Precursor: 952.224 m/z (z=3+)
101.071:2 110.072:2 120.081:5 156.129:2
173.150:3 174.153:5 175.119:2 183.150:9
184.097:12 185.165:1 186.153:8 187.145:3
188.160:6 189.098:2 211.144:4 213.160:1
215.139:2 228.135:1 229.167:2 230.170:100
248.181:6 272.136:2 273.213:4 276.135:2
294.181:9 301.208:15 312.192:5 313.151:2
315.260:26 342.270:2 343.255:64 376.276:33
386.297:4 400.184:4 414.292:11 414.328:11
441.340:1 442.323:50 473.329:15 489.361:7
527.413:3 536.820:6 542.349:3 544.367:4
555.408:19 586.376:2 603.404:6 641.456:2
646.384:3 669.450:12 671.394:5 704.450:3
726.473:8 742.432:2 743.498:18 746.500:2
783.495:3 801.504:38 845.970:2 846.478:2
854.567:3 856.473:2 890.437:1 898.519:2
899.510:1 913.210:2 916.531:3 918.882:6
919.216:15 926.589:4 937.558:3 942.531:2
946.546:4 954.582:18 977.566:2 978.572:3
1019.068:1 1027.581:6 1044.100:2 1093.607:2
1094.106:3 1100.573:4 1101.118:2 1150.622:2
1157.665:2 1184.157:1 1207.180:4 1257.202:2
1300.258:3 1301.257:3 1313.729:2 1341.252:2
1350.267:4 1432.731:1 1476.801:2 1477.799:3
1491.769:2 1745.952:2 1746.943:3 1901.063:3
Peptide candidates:
* (tmt)-LVINGK(succ)PITIFQERDPTNIK(tmt) (prob. 90%)
Modifications: a TMT 6/10/11-plex tag on the N-terminus, succinylation on K6 and a TMT 6/10/11-plex tag on K20; Elemental formula: C124[13C]8H218N30[15N]2O37; Calculated mass: 2853.6370 Da; Backbone bonds with an ion: 15 of 19; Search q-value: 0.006; Order not fixed by the main ion series: P7-I8, T9-I10, F11-E13
Annotated peaks: 101.071 (imm. Q) | 120.081 (imm. F) | 183.150 (int. PI-CO) | 185.165 (int. VI-CO) | 187.145 (int. IT-CO) | 211.144 (int. PI) | 213.160 (int. VI) | 215.139 (int. IT) | 228.135 (int. IN) | 230.170 (tag ion) | 272.136 (int. RD) | 276.135 (int. FQ) | 294.181 (int. PIT-H2O) | 312.192 (int. PIT) | 313.151 (int. PTN) | 315.260 (a1+) | 343.255 (b1+) | 376.276 (y1+) | 400.184 (int. NGK(succ)) | 414.328 (a2+) | 442.323 (b2+) | 489.361 (y2+) | 527.413 (a3+) | 536.820 (y7++) | 555.408 (b3+) | 586.376 (y3-NH3+) | 603.404 (y3+) | 641.456 (a4+) | 669.450 (b4+) | 704.450 (y4+) | 726.473 (b5+) | 783.495 (y5-H2O+) | 801.504 (y5+) | 845.970 (y12++) | 846.478 (y12++ M+1) | 898.519 (y6-H2O+) | 899.510 (y6-NH3+) | 916.531 (y6+) | 926.589 (a6+) | 937.558 (b6-NH3+) | 942.531 (y14-NH3++) | 946.546 (p-NH3+++) | 954.582 (b6+) | 1019.068 (b15-NH3++) | 1027.581 (b15++) | 1093.607 (y16++) | 1094.106 (y16++ M+1) | 1150.622 (y17++) | 1207.180 (y18++) | 1476.801 (y10+) | 1477.799 (y10+ M+1) | 1901.063 (y14+)

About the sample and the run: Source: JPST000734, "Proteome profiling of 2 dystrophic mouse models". The sample was sourced from Mus musculus. Muscle cryosections lysed in SDS, filter-aided digestion with trypsin, TMT10plex labelling, IPG-IEF pH 3.7-4.9 peptide fractionation; nanoLC C18 with DMSO/formic acid gradient, Q Exactive data-dependent top-5 HCD. Proteolysis: trypsin. Instrument and fragmentation method: Q Exactive, HCD.